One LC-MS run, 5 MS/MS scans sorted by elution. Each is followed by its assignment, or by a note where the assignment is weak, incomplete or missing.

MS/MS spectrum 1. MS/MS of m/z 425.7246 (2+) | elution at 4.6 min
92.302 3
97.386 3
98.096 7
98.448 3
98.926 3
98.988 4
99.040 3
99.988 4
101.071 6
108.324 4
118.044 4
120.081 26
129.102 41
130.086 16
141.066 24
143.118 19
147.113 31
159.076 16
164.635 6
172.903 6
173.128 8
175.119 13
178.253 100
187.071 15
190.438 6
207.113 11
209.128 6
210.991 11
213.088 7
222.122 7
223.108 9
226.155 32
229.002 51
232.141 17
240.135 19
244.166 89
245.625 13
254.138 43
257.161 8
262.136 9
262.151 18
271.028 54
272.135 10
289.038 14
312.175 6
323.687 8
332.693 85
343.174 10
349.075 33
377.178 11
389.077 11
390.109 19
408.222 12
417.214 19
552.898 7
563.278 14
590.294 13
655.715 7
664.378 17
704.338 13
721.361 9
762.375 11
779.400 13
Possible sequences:
1) ADNK(+14.02)FNK: 0.90
Mods: methylation on K4
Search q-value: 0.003
Protein's organism: Staphylococcus aureus
Order taken from the database: N3-K4
Peak assignments: 332.693 = y5++, 129.102 = y1-H2O, 147.113 = y1, 120.081 = imm(F), 417.214 = precursor-NH3++, 664.378 = y5, 159.076 = a2, 130.086 = y1-NH3, 187.071 = b2, 779.400 = y6, 590.294 = b5, 704.338 = b6, 408.222 = y3, 762.375 = y6-NH3

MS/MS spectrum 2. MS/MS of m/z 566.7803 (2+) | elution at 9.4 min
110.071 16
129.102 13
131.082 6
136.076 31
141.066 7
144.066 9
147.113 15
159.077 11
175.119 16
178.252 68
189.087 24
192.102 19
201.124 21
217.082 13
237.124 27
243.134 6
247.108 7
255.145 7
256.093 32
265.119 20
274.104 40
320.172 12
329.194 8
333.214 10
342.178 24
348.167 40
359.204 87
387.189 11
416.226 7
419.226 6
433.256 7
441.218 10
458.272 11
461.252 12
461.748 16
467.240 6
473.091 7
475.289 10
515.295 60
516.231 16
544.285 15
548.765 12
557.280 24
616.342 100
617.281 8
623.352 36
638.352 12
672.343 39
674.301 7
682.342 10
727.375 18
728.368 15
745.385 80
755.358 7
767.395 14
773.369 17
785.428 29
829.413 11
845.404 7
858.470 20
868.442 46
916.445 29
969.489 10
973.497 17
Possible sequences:
1) YTTEYAASVK: 0.90
Mods: none
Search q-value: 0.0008
Protein's organism: Homo sapiens
Order taken from the database: S8-V9
Peak assignments: 868.442 = y8, 136.076 = imm(Y), 237.124 = a2, 265.119 = b2, 147.113 = y1, 767.395 = y7, 129.102 = y1-H2O, 638.352 = y6, 969.489 = y9, 333.214 = y3, 475.289 = y5, 247.108 = b2-H2O

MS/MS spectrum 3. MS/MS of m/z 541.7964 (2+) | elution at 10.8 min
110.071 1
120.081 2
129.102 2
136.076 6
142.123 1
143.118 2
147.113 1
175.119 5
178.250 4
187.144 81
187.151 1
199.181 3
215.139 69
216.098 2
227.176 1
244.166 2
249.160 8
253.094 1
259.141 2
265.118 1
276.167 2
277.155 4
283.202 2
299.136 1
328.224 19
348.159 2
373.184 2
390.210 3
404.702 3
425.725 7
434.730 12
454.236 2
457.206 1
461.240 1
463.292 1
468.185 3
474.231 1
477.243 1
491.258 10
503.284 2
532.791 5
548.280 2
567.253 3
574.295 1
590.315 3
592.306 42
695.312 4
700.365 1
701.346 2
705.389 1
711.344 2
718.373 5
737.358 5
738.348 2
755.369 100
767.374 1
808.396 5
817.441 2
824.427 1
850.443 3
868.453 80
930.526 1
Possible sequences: none found

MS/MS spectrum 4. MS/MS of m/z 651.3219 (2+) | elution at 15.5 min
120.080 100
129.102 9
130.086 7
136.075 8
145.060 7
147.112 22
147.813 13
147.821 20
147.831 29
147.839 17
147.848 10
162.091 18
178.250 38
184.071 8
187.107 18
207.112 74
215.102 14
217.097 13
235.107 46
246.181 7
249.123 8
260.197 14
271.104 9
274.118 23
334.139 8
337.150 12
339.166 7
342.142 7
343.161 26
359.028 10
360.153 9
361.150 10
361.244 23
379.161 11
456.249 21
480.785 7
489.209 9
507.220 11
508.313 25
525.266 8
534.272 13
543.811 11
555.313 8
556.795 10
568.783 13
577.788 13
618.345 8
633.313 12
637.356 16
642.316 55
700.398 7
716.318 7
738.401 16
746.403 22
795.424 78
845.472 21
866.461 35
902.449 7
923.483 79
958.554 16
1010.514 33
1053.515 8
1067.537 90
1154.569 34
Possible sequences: not identified

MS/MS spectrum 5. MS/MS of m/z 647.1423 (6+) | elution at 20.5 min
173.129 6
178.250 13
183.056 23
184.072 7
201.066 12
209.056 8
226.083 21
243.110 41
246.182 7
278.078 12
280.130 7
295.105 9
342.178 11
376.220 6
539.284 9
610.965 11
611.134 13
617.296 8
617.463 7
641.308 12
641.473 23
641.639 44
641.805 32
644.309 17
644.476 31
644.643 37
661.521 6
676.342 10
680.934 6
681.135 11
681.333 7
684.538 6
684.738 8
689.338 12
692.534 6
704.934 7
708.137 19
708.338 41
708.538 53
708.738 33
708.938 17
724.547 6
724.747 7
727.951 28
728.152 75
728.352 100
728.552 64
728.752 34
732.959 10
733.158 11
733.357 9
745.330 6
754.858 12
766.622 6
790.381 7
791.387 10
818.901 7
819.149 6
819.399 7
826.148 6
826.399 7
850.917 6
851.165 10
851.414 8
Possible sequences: unidentified

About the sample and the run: The sample under study is from Homo sapiens. Site-specific N-glycosylation of plasma IgG was profiled in healthy controls and patients with chronic kidney disease (diabetic kidney disease, IgA nephropathy, membranous nephropathy) using intact N-glycopeptide analysis. A combined EThcD-sceHCD fragmentation method was compared with EThcD or sceHCD alone on pooled QC samples. Digestion protease: trypsin. Instrument = Orbitrap Fusion Lumos; fragmentation = HCD.